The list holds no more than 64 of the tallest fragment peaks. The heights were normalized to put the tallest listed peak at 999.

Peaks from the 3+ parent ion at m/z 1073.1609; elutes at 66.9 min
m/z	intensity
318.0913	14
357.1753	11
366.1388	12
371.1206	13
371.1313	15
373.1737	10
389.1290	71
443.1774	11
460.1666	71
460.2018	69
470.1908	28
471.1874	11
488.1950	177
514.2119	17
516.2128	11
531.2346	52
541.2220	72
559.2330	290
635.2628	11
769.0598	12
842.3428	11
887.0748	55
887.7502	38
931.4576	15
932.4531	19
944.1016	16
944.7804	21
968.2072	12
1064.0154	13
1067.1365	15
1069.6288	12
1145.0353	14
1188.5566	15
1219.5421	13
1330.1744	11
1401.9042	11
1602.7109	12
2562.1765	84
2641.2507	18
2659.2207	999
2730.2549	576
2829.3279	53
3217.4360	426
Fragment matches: b3 318.0913; internal DAVA 357.1753; b4-H2O 371.1206; b4 389.1290; a5 460.2018; b5-H2O 470.1908; b5 488.1950; internal PTEAD 514.2119; a6 531.2346; b6-H2O 541.2220; b6 559.2330; internal PGESYT 635.2628; b9 842.3428; y16^2+ 931.4576; parent-H2O^3+ 1067.1365; y19^2+ 1145.0353; y20^2+ 1188.5566; y11 1219.5421; y22 2562.1765; y23 2659.2207; y24 2730.2549; y25 2829.3279; parent 3217.4360
Candidates:
1) SDDAVAPGESYTYTWQVKPEYAPTEADAR: fairly high, 90%
Theoretical neutral mass: 3216.4524 Da | Error: +2.6 ppm | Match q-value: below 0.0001 | Source protein: ferroxidase (hephl1a, A0A6P6LAU2) | Observed mass: 3216.461 Da | Order taken from the database: S1-D3, G8-E9, Y11-Y13, T14-K18, P19-R29

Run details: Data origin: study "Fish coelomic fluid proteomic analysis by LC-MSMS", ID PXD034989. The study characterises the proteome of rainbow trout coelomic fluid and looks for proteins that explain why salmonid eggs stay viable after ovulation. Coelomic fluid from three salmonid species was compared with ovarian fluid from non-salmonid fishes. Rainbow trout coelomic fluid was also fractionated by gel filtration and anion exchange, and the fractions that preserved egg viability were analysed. Protease: trypsin. The mass spectrometer used for acquisition was timsTOF Pro.